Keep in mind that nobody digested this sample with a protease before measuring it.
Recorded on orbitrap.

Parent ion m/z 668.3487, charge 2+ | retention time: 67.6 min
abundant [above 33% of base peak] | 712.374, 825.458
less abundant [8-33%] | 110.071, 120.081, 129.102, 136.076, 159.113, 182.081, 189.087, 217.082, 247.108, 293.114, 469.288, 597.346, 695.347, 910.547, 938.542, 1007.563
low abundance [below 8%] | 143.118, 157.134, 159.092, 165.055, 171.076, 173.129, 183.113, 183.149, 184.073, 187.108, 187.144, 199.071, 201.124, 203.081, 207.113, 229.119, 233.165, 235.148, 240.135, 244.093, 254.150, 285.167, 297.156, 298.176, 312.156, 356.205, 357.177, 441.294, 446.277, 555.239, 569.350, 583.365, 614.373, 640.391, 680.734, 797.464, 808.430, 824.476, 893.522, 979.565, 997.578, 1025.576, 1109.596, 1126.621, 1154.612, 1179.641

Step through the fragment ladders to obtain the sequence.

Neutral mass 1334.683 Da (precursor m/z 668.3487, 2+).

b fragments, read from the N-terminus, starting with one proton (1.007):
b2 285.167: +284.160 = a gap that fits Q + R (order open)
b3 356.205: +71.038 = A
b4 469.288: +113.083 = L/I
b5 597.346: +128.058 = Q
b6 712.374: +115.028 = D
b7 825.458: +113.084 = L/I
b8 938.542: +113.084 = L/I
b9 1025.576: +87.034 = S
b10 1154.612: +129.036 = E
Last b ion to whole peptide (MH+, less water): 163.07 = Y

Reading, N- to C-terminus: [284.160]ALQDLLSEY (unresolved stretches are given as masses). L = Leu or Ile.

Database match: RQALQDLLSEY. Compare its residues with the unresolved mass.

284.160 = RQ (calculated 284.160)
Peptide mass: 1334.683 Da (calculated).

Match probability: 0.99
Explained peaks: 136.076 (immonium Y), 173.129 (internal LS-CO), 182.081 (y1), 183.113 (internal LS-H2O), 189.087 (internal SE-CO), 199.071 (internal SE-H2O), 201.124 (internal LS), 217.082 (internal SE), 229.119 (internal DL), 244.093 (internal QD), 285.167 (b2), 293.114 (y2-H2O), 356.205 (b3), 357.177 (internal LQD), 441.294 (a4), 469.288 (b4), 569.350 (a5), 597.346 (b5), 695.347 (b6-NH3), 712.374 (b6), 797.464 (a7), 808.430 (b7-NH3), 825.458 (b7), 910.547 (a8), 938.542 (b8), 997.578 (a9), 1007.563 (b9-H2O), 1025.576 (b9), 1126.621 (a10), 1154.612 (b10)